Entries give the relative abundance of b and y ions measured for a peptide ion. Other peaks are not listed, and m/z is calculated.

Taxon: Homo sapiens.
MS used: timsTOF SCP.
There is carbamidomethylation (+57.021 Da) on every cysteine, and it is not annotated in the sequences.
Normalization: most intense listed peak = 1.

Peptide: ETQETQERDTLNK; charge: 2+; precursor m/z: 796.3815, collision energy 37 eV
[261.156, 0.64] [y2+]  [475.287, 0.88] [y4+]  [488.199, 0.08] [b4+]  [746.416, 1.00] [y6+]  [875.458, 0.86] [y7+]
[1117.476, 0.41] [b9+]  [1331.607, 0.44] [b11+]

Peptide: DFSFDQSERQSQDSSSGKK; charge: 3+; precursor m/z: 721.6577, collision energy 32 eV
[263.103, 0.32] [b2+]  [350.135, 0.30] [b3+]  [462.225, 0.30] [y9++]  [497.203, 0.27] [b4+]  [506.293, 0.35] [y5+]
[593.325, 0.33] [y6+]  [604.305, 0.11] [y11++]  [612.230, 0.17] [b5+]  [664.281, 0.37] [b11++]  [708.352, 0.27] [y7+]
[712.342, 0.33] [y13++]  [728.310, 0.43] [b12++]  [776.372, 0.40] [y14++]  [785.824, 0.49] [b13++]  [827.321, 0.29] [b7+]
[833.885, 1.00] [y15++]  [836.411, 0.28] [y8+]  [907.419, 0.31] [y16++]  [923.443, 0.10] [y9+]  [950.935, 0.42] [y17++]
[956.363, 0.23] [b8+]

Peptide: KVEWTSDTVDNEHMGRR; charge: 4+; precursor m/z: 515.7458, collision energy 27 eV
[328.674, 0.94] [y5++]  [331.220, 0.37] [y2+]  [357.213, 0.41] [b3+]  [393.195, 0.81] [y6++]  [450.217, 0.73] [y7++]
[507.730, 0.49] [y8++]  [519.282, 0.70] [y4+]  [543.293, 1.00] [b4+]  [557.265, 0.92] [y9++]  [607.788, 0.65] [y10++]
[644.340, 0.35] [b5+]  [656.341, 0.66] [y5+]  [665.302, 0.74] [y11++]  [708.818, 0.79] [y12++]  [731.372, 0.18] [b6+]
[759.342, 0.78] [y13++]  [846.399, 0.27] [b7+]  [899.426, 0.47] [y7+]  [947.447, 0.19] [b8+]

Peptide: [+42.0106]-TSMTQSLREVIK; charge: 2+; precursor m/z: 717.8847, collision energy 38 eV
[260.197, 0.99] [y2+]  [362.138, 0.72] [b3+]  [463.186, 0.95] [b4+]  [488.308, 1.00] [y4+]  [644.409, 0.63] [y5+]
[678.276, 0.50] [b6+]  [757.493, 0.78] [y6+]  [844.525, 0.58] [y7+]  [972.584, 0.30] [y8+]  [1073.631, 0.60] [y9+]
[1076.504, 0.44] [b9+]

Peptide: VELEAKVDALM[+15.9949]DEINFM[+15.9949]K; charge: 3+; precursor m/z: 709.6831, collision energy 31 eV
[229.118, 0.52] [b2+]  [342.202, 0.50] [b3+]  [441.217, 0.57] [y3+]  [471.245, 0.61] [b4+]  [478.258, 1.00] [b9++]
[555.260, 0.93] [y4+]  [586.770, 0.44] [y9++]  [668.344, 0.34] [y5+]  [730.353, 0.67] [b13++]  [793.384, 0.75] [y13++]
[797.386, 0.83] [y6+]  [828.902, 0.42] [y14++]  [843.916, 0.64] [b15++]  [884.472, 0.43] [b8+]  [893.424, 0.44] [y15++]
[912.413, 0.16] [y7+]  [949.966, 0.29] [y16++]  [955.509, 0.23] [b9+]  [990.968, 0.86] [b17++]  [1014.487, 0.46] [y17++]
[1059.448, 0.38] [y8+]

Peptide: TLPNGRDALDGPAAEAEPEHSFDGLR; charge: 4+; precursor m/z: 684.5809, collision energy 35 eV
[345.224, 0.52] [y3+]  [460.251, 0.55] [y4+]  [529.257, 1.00] [y9++]  [593.778, 0.83] [y10++]  [629.297, 0.48] [y11++]
[693.818, 0.73] [y12++]  [694.352, 0.34] [y6+]  [764.855, 0.64] [y14++]  [831.411, 0.48] [y7+]  [1057.506, 0.59] [y9+]
[1186.549, 0.41] [y10+]

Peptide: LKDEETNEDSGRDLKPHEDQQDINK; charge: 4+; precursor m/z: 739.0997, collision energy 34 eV
[261.156, 1.00] [y2+]  [374.240, 0.85] [y3+]  [486.256, 0.81] [b4+]  [612.286, 0.99] [y10++]  [745.324, 0.42] [b13++]
[745.384, 0.64] [y6+]  [860.411, 0.50] [y7+]  [989.453, 0.39] [y8+]  [1223.565, 0.37] [y10+]

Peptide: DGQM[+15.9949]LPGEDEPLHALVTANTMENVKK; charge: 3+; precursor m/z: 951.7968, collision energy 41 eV
[301.114, 0.31] [b3+]  [448.150, 0.42] [b4+]  [488.319, 0.28] [y4+]  [561.234, 1.00] [b5+]  [658.286, 0.44] [b6+]
[674.369, 0.44] [y12++]  [778.417, 0.26] [y14++]  [810.372, 0.21] [b15++]  [849.450, 0.40] [y7+]  [859.906, 0.37] [b16++]
[945.949, 0.44] [b18++]  [959.378, 0.29] [b9+]  [963.493, 0.28] [y8+]  [1147.078, 0.40] [y21++]

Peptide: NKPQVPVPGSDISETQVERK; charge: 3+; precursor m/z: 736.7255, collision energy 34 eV
[243.145, 0.18] [b2+]  [303.214, 0.47] [y2+]  [332.692, 0.41] [b6++]  [432.257, 0.23] [y3+]  [445.241, 0.47] [y7++]
[468.257, 0.28] [b4+]  [488.757, 0.68] [y8++]  [531.325, 0.34] [y4+]  [545.299, 0.24] [y9++]  [560.293, 0.54] [b11++]
[567.325, 0.93] [b5+]  [646.328, 0.49] [y11++]  [659.383, 0.39] [y5+]  [660.351, 0.60] [b13++]  [674.839, 0.49] [y12++]
[723.365, 0.58] [y13++]  [724.873, 0.20] [b14++]  [760.431, 0.27] [y6+]  [763.446, 0.32] [b7+]  [772.899, 0.31] [y14++]
[821.426, 0.48] [y15++]  [870.960, 0.42] [y16++]  [917.520, 0.29] [b9+]  [934.989, 0.41] [y17++]  [976.506, 0.37] [y8+]
[983.516, 1.00] [y18++]  [1031.532, 0.32] [b19++]  [1204.617, 0.45] [y10+]  [1319.695, 0.15] [b13+]

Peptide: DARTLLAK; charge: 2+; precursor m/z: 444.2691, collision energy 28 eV
[218.150, 0.40] [y2+]  [331.234, 0.37] [y3+]  [343.172, 0.44] [b3+]  [444.220, 0.20] [b4+]  [444.318, 0.36] [y4+]
[545.366, 0.44] [y5+]  [557.304, 1.00] [b5+]  [670.388, 0.95] [b6+]  [741.425, 0.31] [b7+]

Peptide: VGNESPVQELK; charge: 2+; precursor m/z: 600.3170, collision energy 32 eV
[260.197, 0.51] [y2+]  [271.140, 0.46] [b3+]  [389.239, 0.50] [y3+]  [400.183, 0.27] [b4+]  [487.215, 0.71] [b5+]
[517.298, 0.62] [y4+]  [584.267, 0.28] [b6+]  [616.366, 0.31] [y5+]  [713.419, 1.00] [y6+]  [800.451, 0.70] [y7+]
[811.394, 0.37] [b8+]  [929.494, 0.76] [y8+]  [940.437, 0.42] [b9+]  [1043.537, 0.30] [y9+]  [1053.521, 0.45] [b10+]
[1100.558, 0.44] [y10+]

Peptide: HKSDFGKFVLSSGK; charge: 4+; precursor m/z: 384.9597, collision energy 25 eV
[291.166, 0.44] [y3+]  [336.659, 0.25] [b6++]  [353.193, 0.58] [b3+]  [378.198, 0.43] [y4+]  [400.706, 1.00] [b7++]
[468.220, 0.50] [b4+]  [491.282, 0.48] [y5+]  [523.775, 0.50] [b9++]  [615.289, 0.48] [b5+]  [672.310, 0.08] [b6+]
[737.419, 0.59] [y7+]  [800.405, 0.31] [b7+]  [1390.711, 0.05] [b13+]

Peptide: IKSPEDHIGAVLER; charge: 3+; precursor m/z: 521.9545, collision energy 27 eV
[242.186, 0.26] [b2+]  [329.218, 0.32] [b3+]  [379.232, 0.28] [y7++]  [404.203, 0.29] [b7++]  [417.246, 0.24] [y3+]
[426.271, 0.30] [b4+]  [447.761, 0.29] [y8++]  [505.275, 0.19] [y9++]  [516.314, 0.19] [y4+]  [524.775, 0.38] [b10++]
[555.314, 0.14] [b5+]  [569.796, 0.24] [y10++]  [574.309, 0.31] [b11++]  [587.351, 0.23] [y5+]  [618.323, 0.79] [y11++]
[644.373, 0.62] [y6+]  [661.839, 1.00] [y12++]  [670.341, 0.17] [b6+]  [695.372, 0.31] [b13++]  [725.886, 0.40] [y13++]
[757.457, 0.22] [y7+]  [807.400, 0.33] [b7+]  [894.516, 0.11] [y8+]  [1138.585, 0.13] [y10+]  [1322.670, 0.11] [y12+]